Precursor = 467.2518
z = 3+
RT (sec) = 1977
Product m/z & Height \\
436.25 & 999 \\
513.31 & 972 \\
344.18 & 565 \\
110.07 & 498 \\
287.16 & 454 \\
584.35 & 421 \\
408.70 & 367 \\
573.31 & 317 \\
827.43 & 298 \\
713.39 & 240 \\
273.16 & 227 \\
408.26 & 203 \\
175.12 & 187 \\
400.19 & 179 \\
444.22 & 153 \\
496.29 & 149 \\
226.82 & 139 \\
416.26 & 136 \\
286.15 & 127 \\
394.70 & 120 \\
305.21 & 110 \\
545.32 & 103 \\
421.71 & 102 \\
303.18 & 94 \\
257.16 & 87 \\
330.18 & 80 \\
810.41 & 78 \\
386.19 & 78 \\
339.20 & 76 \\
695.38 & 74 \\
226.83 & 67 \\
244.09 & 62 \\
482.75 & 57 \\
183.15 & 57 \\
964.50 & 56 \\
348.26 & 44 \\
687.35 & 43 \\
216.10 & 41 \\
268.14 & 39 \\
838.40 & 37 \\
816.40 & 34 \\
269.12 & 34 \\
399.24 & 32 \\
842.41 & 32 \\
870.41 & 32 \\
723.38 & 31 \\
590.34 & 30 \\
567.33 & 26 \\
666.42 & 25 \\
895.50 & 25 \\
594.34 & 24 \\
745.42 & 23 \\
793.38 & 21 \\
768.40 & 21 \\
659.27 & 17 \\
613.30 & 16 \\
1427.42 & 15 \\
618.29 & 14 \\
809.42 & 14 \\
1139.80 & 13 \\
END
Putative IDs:
  (+304.21)-MHNQ(+0.98)APIQR - confident, 99%
PTMs: a TMTpro tag on the N-terminus and deamidation on Q4 | Formula: C53[13C]7H99N17[15N]2O17S | Precursor mass error: -1.9 ppm | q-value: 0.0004 | Measured neutral mass: 1398.734 Da
Identified fragments:
110.07  Imm-H
175.12  y1+
216.10  int(NQ(+0.98)-CO)
244.09  int(NQ(+0.98))
257.16  y4++
286.15  y2-NH3+
287.16  b2++
303.18  y2+
305.21  cleaved tag
339.20  int(PIQ)
344.18  b3++
399.24  y3-NH3+
400.19  b4-NH3++
408.26  a1+
408.70  b4++
416.26  y3+
436.25  b1+
444.22  b5++
482.75  y8++
496.29  y4-NH3+
513.31  y4+
545.32  a2+
567.33  y5-NH3+
573.31  b2+
584.35  y5+
687.35  b3+
713.39  y6+
810.41  y7-NH3+
816.40  b4+
827.43  y7+
870.41  b5-NH3+
964.50  y8+

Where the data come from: The peptides result from digestion with trypsin. MS instrument: Orbitrap Fusion Lumos.